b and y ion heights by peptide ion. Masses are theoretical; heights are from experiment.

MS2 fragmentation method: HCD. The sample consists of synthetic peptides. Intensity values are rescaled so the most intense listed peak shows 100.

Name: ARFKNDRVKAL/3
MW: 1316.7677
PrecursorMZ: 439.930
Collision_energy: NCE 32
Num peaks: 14
132.102 42 y1
203.139 17 y2
228.146 6 b2
293.705 6 y5++
309.180 1 b5++
375.214 2 b3
444.744 20 b7++
494.278 11 b8++
545.822 4 y9++
558.325 100 b9++
593.844 47 b10++
701.430 2 y6
732.379 14 b6
815.473 3 y7

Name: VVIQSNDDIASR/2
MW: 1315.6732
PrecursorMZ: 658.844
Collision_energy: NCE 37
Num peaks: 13
175.119 18 y1
199.144 79 b2
262.151 11 y2
312.228 6 b3
333.188 24 y3
446.272 49 y4
561.299 33 y5
676.326 12 y6
790.369 18 y7
877.401 100 y8
1005.460 40 y9
1118.544 42 y10
1217.612 4 y11

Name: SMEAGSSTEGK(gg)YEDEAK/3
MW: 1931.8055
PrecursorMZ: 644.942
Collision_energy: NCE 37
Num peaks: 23
147.113 37 y1
218.150 54 y2
219.080 72 b2
347.193 21 y3
348.122 22 b3
462.219 47 y4
498.735 6 y7++
527.246 2 y8++
591.262 47 y5
591.767 4 y9++
642.291 7 y10++
685.807 5 y11++
729.323 2 y12++
736.304 10 b13++
754.325 100 y6
757.834 3 y13++
793.352 4 y14++
996.463 22 y7
1053.485 75 y8
1182.527 30 y9
1283.575 17 y10
1370.607 11 y11
1514.661 5 y13

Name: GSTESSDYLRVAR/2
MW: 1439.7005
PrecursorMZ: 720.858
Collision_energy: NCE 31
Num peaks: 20
145.061 3 b2
175.119 47 y1
246.108 4 b3
246.156 5 y2
345.224 13 y3
375.151 5 b4
389.240 100 y6++
446.754 5 y7++
490.270 4 y8++
533.786 45 y9++
598.307 8 y10++
648.831 13 y11++
664.242 6 b7
692.347 6 y12++
777.473 16 y6
979.532 3 y8
1066.564 5 y9
1096.491 7 b10
1195.559 5 b11
1266.596 21 b12

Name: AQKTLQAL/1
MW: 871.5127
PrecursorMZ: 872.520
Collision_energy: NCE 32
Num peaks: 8
200.103 73 b2
328.198 40 b3
331.198 8 y3
429.246 89 b4
542.330 100 b5
670.388 58 b6
673.424 53 y6
741.425 51 b7

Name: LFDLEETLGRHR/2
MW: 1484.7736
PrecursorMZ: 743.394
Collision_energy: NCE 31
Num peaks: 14
175.119 67 y1
261.160 10 b2
312.178 24 y2
370.220 10 y6++
376.187 33 b3
434.741 19 y7++
525.300 5 y4
555.804 100 y9++
613.318 14 y10++
686.852 10 y11++
739.432 10 y6
868.475 5 y7
1174.610 14 b10
1311.669 24 b11

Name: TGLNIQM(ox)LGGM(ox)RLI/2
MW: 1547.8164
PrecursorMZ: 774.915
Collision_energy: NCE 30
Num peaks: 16
159.076 9 b2
272.160 25 b3
386.203 83 b4
401.287 10 y3
499.287 37 b5
605.344 13 y5
627.346 8 b6
639.339 10 y11++
652.826 8 b12++
662.365 75 y6
709.368 10 b13++
775.449 100 y7
922.485 46 y8
1050.543 74 y9
1163.628 21 y10
1277.670 16 y11

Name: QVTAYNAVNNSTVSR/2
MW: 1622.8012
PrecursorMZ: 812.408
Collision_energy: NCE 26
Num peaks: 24
175.119 6 y1
228.134 41 b2
262.151 22 y2
329.182 20 b3
361.219 10 y3
400.219 14 b4
462.267 12 y4
549.299 16 y5
563.282 12 b5
612.802 8 y11++
648.321 2 y12++
663.342 14 y6
677.325 4 b6
698.844 10 y13++
748.362 4 b7
777.385 78 y7
847.431 6 b8
876.453 69 y8
947.490 59 y9
1061.533 100 y10
1162.549 4 b11
1224.597 78 y11
1295.634 33 y12
1396.682 88 y13

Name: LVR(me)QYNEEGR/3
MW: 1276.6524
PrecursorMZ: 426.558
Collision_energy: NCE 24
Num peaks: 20
175.119 2 y1
192.142 1 b3++
213.160 11 b2
232.140 34 y2
256.171 5 b4++
302.638 2 y5++
337.703 6 b5++
361.183 42 y3
383.277 5 b3
394.724 15 b6++
459.246 8 b7++
490.226 57 y4
511.335 19 b4
533.257 100 y8++
582.791 63 y9++
604.269 39 y5
674.398 19 b5
767.332 2 y6
788.441 13 b6
917.484 2 b7

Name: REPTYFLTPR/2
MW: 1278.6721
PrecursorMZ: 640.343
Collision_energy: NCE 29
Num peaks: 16
175.119 27 y1
272.172 24 y2
286.151 71 b2
373.219 11 y3
497.771 12 y8++
504.761 11 b8++
633.372 11 y5
647.315 5 b5
794.383 22 b6
796.435 10 y6
897.483 3 y7
907.467 34 b7
994.536 100 y8
1008.515 61 b8
1105.568 11 b9
1123.578 48 y9

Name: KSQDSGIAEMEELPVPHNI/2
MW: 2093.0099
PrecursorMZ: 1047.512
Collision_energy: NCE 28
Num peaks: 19
383.204 10 y3
459.220 14 b4
480.257 100 y4
579.325 2 y5
676.378 31 y6
716.357 12 b7
787.394 4 b8
789.462 6 y7
916.437 8 b9
918.504 2 y8
924.943 12 b17++
981.965 12 b18++
1176.520 4 b11
1178.587 4 y10
1305.563 6 b12
1307.630 4 y11
1378.667 6 y12
1418.647 12 b13
1614.768 8 b15

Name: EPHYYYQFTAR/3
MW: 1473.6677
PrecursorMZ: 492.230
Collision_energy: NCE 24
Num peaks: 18
174.106 2 y3++
175.119 6 y1
246.156 11 y2
247.640 7 y4++
311.669 2 y5++
347.204 49 y3
364.162 1 b3
393.201 2 y6++
427.179 3 b6++
491.209 4 b7++
494.272 100 y4
527.225 3 b4
622.331 24 y5
624.793 1 y9++
690.288 11 b5
785.394 1 y6
853.352 11 b6
981.410 5 b7

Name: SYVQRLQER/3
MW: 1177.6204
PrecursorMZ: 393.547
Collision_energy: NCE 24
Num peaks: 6
175.119 2 y1
251.103 5 b2
351.206 2 y5++
415.236 19 y6++
464.770 100 y7++
546.301 10 y8++

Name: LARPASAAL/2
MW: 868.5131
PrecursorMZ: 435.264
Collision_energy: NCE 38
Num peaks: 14
132.102 94 y1
185.128 6 b2
203.139 30 y2
255.163 2 b5++
298.679 3 b6++
334.198 2 b7++
341.230 41 b3
343.203 1 y7++
509.319 10 b5
596.352 55 b6
667.389 100 b7
685.399 4 y7
738.426 34 b8
756.436 5 y8